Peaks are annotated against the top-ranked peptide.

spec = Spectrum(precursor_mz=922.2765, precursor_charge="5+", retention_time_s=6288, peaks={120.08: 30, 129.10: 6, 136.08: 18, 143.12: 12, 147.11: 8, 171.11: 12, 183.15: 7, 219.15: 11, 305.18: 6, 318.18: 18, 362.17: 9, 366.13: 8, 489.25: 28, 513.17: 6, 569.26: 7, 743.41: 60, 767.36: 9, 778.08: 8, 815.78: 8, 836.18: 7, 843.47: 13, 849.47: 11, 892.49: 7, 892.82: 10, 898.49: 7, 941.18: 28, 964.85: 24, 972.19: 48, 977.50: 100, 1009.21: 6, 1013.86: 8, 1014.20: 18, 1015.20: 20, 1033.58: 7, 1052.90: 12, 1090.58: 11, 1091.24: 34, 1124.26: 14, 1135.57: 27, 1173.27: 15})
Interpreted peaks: 120.08 imm F, 129.10 y1-H2O, 136.08 imm Y, 147.11 y1, 366.13 internal SYD, 489.25 y8²⁺, 513.17 internal M[Oxidation]SYD, 569.26 internal PIEND, 743.41 b13²⁺, 767.36 y6, 778.08 b21³⁺, 815.78 b22³⁺, 849.47 b23³⁺, 898.49 b24³⁺, 941.18 b25³⁺, 964.85 b26³⁺, 977.50 y8, 1013.86 b27³⁺, 1014.20 b27³⁺+i, 1033.58 b19²⁺, 1090.58 y9, 1135.57 b30³⁺, 1173.27 b31³⁺
ID: ARSQLLILDRGFDPSSPVLHELTFQAM[Oxidation]SYDLLPIENDVYK (90%)
Modifications: oxidation on M27
Formula: C208H324N52O64S
Calculated monoisotopic mass: 4606.3418 Da
Precursor mass error: +0.9 ppm
Bond coverage: 14 of 39
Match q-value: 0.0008
Residues whose order the peaks leave open: A1-D13, P14-L19, H20-E21, S28-D30, P33-I34, E35-Y39

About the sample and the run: The sample under study is from Mus musculus. Recorded for this sample: strain: C57BL/10J; extract: SDS lysate, MED FASP LysC and trypsin digest. The protease here was trypsin. MS/MS on Q Exactive HF, fragmentation by HCD.